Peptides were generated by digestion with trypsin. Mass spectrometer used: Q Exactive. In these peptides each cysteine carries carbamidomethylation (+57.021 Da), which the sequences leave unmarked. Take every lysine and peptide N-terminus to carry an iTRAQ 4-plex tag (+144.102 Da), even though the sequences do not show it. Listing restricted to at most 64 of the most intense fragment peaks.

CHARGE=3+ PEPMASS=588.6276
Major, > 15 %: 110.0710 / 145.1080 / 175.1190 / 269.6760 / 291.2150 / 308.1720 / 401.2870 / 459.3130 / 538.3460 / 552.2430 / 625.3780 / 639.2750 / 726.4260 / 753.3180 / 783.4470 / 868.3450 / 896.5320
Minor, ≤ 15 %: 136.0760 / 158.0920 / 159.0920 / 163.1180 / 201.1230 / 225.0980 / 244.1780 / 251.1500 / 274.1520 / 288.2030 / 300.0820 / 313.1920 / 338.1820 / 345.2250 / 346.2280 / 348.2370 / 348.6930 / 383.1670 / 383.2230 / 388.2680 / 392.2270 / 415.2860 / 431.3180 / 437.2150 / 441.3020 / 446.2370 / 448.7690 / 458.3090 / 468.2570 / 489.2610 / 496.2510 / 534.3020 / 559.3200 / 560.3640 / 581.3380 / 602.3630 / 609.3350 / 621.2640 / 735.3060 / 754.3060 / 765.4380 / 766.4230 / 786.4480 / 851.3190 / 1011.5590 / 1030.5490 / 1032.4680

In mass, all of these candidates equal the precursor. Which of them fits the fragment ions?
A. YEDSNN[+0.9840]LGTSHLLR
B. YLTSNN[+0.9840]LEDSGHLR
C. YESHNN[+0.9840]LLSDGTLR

The answer is A, YEDSNN[+0.9840]LGTSHLLR. Matches among the b and y ions: 19 for A, 4 for B and 4 for C.

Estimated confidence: secure
Marked peaks:
immonium H: 110.07
immonium Y: 136.08
whole tag: 145.11
y1-NH3+: 158.09
y1+: 175.12
internal SH: 225.10
internal HL: 251.15
y4++: 269.68
y2+: 288.20
b1+: 308.17
y5++: 313.19
internal SHL: 338.18
internal GTSH: 383.17
y7-H2O++: 383.22
y7++: 392.23
y3+: 401.29
b2+: 437.22
y8++: 448.77
y4+: 538.35
b3+: 552.24
b4-H2O+: 621.26
y5+: 625.38
b4+: 639.28
y6+: 726.43
b5-H2O+: 735.31
b5+: 753.32
y7-H2O+: 765.44
y7-NH3+: 766.42
y7+: 783.45
b6-NH3+: 851.32
b6+: 868.35
y8+: 896.53
y9+: 1011.56